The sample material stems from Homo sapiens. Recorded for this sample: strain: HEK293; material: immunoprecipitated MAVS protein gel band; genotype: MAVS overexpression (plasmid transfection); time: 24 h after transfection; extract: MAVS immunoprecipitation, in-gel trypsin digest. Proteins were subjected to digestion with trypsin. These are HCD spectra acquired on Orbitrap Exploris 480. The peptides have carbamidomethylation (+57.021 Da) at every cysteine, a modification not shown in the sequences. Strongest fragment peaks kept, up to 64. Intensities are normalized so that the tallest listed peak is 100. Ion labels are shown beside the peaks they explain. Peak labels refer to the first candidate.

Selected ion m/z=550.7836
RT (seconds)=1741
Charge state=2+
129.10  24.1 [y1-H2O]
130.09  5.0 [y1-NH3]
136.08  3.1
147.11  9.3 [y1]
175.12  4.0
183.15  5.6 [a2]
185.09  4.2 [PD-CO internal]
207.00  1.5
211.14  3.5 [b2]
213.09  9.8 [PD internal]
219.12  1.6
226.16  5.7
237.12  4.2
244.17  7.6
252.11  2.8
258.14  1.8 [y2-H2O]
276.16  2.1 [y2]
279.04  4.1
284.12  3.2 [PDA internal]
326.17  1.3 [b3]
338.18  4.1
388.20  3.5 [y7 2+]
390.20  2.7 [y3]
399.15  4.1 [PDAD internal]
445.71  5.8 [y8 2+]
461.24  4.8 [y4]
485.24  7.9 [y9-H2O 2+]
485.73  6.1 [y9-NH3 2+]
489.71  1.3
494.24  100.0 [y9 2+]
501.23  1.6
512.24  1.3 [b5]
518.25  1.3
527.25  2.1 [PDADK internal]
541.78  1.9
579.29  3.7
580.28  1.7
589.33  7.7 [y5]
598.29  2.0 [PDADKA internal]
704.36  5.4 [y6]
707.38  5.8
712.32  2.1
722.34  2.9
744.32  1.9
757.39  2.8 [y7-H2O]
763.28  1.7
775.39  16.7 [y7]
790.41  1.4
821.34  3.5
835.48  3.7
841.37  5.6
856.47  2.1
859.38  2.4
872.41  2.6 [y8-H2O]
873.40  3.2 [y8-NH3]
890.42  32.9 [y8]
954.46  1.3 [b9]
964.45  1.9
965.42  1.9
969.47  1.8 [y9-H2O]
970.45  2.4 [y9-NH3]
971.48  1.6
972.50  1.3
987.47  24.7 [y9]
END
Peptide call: IPDADKANEK
Confidence in the match: 0.99
Error: +1.5 ppm | Intensity explained: 78% | Bond coverage: 9 of 9 | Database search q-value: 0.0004